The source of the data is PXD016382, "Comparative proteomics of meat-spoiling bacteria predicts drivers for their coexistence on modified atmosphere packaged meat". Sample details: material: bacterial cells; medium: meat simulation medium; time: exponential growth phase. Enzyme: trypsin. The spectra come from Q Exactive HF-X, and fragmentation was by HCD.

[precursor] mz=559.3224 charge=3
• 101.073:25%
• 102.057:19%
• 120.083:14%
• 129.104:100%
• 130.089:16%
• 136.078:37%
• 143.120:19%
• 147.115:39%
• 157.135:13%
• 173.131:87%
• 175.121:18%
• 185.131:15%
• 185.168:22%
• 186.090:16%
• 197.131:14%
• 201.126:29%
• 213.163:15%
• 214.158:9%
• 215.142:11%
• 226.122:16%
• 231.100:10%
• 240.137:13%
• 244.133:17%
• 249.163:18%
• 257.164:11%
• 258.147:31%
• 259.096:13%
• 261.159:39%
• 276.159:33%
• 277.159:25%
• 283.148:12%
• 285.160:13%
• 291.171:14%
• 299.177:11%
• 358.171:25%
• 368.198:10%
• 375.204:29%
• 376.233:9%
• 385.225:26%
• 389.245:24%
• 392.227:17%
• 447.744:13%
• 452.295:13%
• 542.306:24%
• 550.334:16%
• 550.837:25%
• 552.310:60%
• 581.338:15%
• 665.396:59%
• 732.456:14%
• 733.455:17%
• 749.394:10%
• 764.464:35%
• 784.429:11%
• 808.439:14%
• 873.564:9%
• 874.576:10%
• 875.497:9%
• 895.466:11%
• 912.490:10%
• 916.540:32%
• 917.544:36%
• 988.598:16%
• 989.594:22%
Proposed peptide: QLKVEEGQVIYIEK
Posterior probability: 98%
Mods: none
Formula: C76H126N18O24
Precursor error: +15.6 ppm
Matched intensity: 42%
Bond coverage: 7 of 13
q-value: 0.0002
Source protein: Large ribosomal subunit protein bL21 (rplU, A0A1D2K1D8)
Position in protein: 11-24
Species: Brochothrix thermosphacta
Observed mass: 1674.945 Da
Identified fragments: {"147.115": "y1+", "276.159": "y2+", "389.245": "y3+", "552.310": "y4+", "665.396": "y5+", "764.464": "y6+", "784.429": "b7+", "912.490": "b8+", "129.104": "y1-H2O+", "130.089": "y1-NH3+", "258.147": "y2-H2O+", "875.497": "y7-NH3+", "452.295": "b4-NH3+", "581.338": "b5-NH3+", "291.171": "b5-NH3++", "895.466": "b8-NH3+", "447.744": "b8-H2O++", "101.073": "a1+", "214.158": "a2+", "285.160": "internal GQV", "102.057": "E immonium", "136.078": "Y immonium"}